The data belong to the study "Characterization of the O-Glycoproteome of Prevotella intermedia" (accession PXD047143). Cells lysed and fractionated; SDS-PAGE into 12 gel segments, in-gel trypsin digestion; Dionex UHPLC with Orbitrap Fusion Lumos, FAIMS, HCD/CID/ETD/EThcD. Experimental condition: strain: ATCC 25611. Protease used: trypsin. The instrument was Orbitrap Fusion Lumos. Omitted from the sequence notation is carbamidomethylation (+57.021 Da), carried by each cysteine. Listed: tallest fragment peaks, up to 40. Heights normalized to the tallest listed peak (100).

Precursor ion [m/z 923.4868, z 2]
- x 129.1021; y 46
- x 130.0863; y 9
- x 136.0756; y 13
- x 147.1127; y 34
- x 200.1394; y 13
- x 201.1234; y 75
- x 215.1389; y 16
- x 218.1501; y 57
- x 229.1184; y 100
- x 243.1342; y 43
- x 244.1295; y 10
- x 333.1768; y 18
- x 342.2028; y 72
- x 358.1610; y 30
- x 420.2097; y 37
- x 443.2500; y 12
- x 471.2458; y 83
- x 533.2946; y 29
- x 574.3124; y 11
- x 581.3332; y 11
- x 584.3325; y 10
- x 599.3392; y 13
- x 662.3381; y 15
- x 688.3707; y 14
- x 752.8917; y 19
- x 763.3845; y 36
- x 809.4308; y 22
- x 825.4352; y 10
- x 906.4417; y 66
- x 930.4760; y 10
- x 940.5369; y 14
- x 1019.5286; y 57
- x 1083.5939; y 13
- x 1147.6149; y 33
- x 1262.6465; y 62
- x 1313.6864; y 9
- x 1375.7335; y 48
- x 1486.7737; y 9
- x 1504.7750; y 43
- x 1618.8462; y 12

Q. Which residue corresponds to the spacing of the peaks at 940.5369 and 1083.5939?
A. Spacing 143.0570 -> glutamate (E) with methylation, residue mass 143.0582.

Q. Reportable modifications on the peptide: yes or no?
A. Yes. To report: methylation on E9.

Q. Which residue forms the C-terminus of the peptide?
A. K, that is, lysine.

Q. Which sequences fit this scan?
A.
1. DLIEIDKLE[+14.0157]TELSDAK - very likely

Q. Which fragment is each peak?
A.
ion	m/z
y1	147.1127
y2	218.1501
y3	333.1768
y4	420.2097
y5	533.2946
y6	662.3381
y7	763.3845
y8	906.4417
y9	1019.5286
y10	1147.6149
y10++	574.3124
y11	1262.6465
y12	1375.7335
y12++	688.3707
y13	1504.7750
y13++	752.8917
y14++	809.4308
b2	229.1184
b3	342.2028
b4	471.2458
b5	584.3325
b8	940.5369
b9	1083.5939
b11	1313.6864
y1-H2O	129.1021
y1-NH3	130.0863
y2-H2O	200.1394
y13-H2O	1486.7737
a2	201.1234
a4	443.2500
internal IE-CO	215.1389
internal IE	243.1342
internal DK	244.1295
internal EID	358.1610

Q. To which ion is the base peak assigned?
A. The ion observed at m/z 229.1184 is b2. It represents the first 2 residues (DL), charge 1+.